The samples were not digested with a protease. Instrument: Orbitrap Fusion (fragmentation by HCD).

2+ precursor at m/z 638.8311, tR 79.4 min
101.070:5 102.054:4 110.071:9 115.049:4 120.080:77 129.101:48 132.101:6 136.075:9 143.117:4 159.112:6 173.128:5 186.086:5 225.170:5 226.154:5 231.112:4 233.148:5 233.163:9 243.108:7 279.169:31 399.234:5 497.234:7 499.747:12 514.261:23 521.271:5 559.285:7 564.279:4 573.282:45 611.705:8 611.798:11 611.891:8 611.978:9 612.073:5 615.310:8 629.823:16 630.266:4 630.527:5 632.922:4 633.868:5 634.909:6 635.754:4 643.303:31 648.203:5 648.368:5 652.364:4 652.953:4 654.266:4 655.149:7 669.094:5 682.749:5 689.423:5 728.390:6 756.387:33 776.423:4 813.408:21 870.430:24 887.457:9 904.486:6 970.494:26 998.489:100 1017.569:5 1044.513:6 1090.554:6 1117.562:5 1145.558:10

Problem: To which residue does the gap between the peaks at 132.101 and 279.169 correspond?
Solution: The gap amounts to 147.068; the matching residue is phenylalanine (F) at residue mass 147.068.

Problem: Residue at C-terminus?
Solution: L/I = leucine or isoleucine.

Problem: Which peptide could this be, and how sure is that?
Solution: RLEDELGGQFL
Certainty: 0.99

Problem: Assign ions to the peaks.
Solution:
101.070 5 imm. Q
102.054 4 imm. E
110.071 9 none
115.049 4 internal-GG
120.080 77 imm. F
129.101 48 none
132.101 6 y1
136.075 9 none
143.117 4 none
159.112 6 none
173.128 5 none
186.086 5 internal-GQ
225.170 5 none
226.154 5 none
231.112 4 none
233.148 5 none
233.163 9 none
243.108 7 internal-GGQ
279.169 31 y2
399.234 5 b3
497.234 7 b4-NH3
499.747 12 b9(2+)
514.261 23 b4
521.271 5 y5
559.285 7 none
564.279 4 b10-H2O(2+)
573.282 45 b10(2+)
611.705 8 none
611.798 11 none
611.891 8 none
611.978 9 none
612.073 5 none
615.310 8 a5
629.823 16 prec-H2O(2+)
630.266 4 none
630.527 5 none
632.922 4 none
633.868 5 none
634.909 6 none
635.754 4 none
643.303 31 b5
648.203 5 none
648.368 5 none
652.364 4 none
652.953 4 none
654.266 4 none
655.149 7 none
669.094 5 none
682.749 5 none
689.423 5 none
728.390 6 a6
756.387 33 b6
776.423 4 none
813.408 21 b7
870.430 24 b8
887.457 9 none
904.486 6 none
970.494 26 a9
998.489 100 b9
1017.569 5 none
1044.513 6 none
1090.554 6 none
1117.562 5 a10
1145.558 10 b10

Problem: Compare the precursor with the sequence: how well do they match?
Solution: Theory gives m/z 638.8302; the error is then +1.4 ppm.

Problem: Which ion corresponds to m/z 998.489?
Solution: The ion at m/z 998.489 is b9, corresponding to the first 9 residues (RLEDELGGQ), charge 1+.

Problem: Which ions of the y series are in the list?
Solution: y1, y2 and y5.